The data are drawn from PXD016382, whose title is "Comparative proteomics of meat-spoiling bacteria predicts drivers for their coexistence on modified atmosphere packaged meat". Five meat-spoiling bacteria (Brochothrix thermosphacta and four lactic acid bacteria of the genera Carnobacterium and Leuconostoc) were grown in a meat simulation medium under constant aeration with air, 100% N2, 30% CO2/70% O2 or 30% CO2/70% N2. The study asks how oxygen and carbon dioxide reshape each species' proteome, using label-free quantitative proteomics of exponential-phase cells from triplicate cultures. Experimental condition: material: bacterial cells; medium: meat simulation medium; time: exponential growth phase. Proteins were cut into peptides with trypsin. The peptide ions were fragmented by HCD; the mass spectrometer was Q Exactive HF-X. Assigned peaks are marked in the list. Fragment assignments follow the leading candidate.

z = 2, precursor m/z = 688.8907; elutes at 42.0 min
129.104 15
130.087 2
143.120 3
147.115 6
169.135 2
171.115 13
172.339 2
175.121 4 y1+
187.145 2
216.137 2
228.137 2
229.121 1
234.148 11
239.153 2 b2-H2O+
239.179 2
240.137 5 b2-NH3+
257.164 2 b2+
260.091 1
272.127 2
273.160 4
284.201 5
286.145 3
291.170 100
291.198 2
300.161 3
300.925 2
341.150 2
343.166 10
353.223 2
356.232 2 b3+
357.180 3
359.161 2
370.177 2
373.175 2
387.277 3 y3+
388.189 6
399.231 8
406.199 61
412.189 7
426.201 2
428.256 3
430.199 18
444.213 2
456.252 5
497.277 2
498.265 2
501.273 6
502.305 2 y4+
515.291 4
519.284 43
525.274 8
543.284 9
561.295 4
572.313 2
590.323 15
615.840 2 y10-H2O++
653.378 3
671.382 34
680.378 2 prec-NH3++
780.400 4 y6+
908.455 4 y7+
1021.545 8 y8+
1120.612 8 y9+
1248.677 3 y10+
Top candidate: KQVLQYDDVLR
Confidence in the match: fairly confident
Elemental formula: C61H101N17O19; Error: +15.2 ppm; Share of listed intensity explained: 10%; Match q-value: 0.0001; From protein: Protein translocase subunit SecA (secA, A0A2X0R1Y7); Protein positions: 592-602; Measured neutral mass: 1375.767 Da